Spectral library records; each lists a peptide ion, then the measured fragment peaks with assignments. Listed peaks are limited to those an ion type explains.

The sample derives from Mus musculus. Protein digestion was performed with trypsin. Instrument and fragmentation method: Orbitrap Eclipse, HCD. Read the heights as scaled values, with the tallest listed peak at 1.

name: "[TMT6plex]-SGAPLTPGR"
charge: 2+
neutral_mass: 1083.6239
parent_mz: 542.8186
peaks:
  155.082: 0.096  # internal PG
  158.092: 0.114  # y1-NH3
  175.119: 0.337  # y1
  183.149: 0.119  # internal PL-CO
  211.144: 0.114  # internal PL
  215.114: 0.109  # y2-NH3
  230.170: 0.555  # whole tag
  289.207: 0.092  # a1
  294.181: 0.087  # internal PLT-H2O
  312.167: 0.493  # y3-NH3
  312.192: 0.119  # internal PLT
  317.202: 0.119  # b1
  329.193: 0.297  # y3
  374.224: 0.276  # b2
  413.214: 0.060  # y4-NH3
  417.266: 0.385  # a3
  430.241: 0.056  # y4
  445.261: 1.000  # b3
  627.402: 0.253  # a5
  640.378: 0.178  # y6
  655.397: 0.357  # b5
  728.450: 0.096  # a6
  738.435: 0.062  # b6-H2O
  756.445: 0.136  # b6
  768.436: 0.099  # y8
How sure: 99%

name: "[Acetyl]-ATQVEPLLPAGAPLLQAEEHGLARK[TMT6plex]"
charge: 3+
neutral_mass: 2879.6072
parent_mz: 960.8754
peaks:
  110.071: 0.188  # imm H
  141.102: 0.135  # internal PA-CO
  169.097: 0.202  # internal PA
  183.149: 0.801  # internal PL-CO
  197.092: 0.540  # b2-H2O
  211.144: 0.830  # internal PL
  212.103: 0.455  # internal TQ-H2O
  215.103: 0.291  # b2
  226.118: 0.636  # internal PAG
  230.113: 0.855  # internal TQ
  230.170: 0.882  # whole tag
  297.156: 0.499  # internal PAGA
  324.228: 0.242  # internal PLL
  325.151: 1.000  # b3-H2O
  343.161: 0.698  # b3
  376.276: 0.524  # y1
  442.230: 0.385  # b4
  452.287: 0.118  # internal PLLQ
  507.293: 0.125  # internal PAGAPL
  756.493: 0.120  # y5-NH3
  773.519: 0.158  # y5
  845.994: 0.359  # y13²⁺
  846.495: 0.542  # y13²⁺ 13C
  910.579: 0.307  # y6
  994.068: 0.217  # y17²⁺
  994.569: 0.374  # y17²⁺ 13C
  1039.621: 0.160  # y7
  1168.663: 0.138  # y8
  1239.700: 0.260  # y9
  1350.739: 0.121  # y10-NH3
  1367.759: 0.248  # y10
  1480.843: 0.143  # y11
  1481.845: 0.160  # y11 13C
  1690.978: 0.392  # y13
  1987.124: 0.119  # y17
  1988.129: 0.175  # y17 13C
How sure: 99%